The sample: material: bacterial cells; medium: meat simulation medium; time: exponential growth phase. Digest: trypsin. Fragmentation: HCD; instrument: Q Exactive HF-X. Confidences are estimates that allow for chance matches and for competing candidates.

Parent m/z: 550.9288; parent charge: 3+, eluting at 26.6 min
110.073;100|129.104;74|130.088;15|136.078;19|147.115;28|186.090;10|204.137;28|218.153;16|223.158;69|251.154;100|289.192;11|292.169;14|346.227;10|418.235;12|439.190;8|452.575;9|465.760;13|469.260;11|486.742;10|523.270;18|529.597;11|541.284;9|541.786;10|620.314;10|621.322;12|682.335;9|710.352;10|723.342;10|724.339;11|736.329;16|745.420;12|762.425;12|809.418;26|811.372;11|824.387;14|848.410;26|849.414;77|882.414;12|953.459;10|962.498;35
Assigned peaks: {"110.073": "immonium H", "204.137": "y2", "147.115": "y1", "136.078": "immonium Y", "130.088": "y1-17", "439.190": "b7^2"}
Peptide: RYM[Oxidation]GTDHVENIDGK
Estimated probability: 60%
Other contenders: anything else, 40%
Precursor neutral mass: 1649.765 Da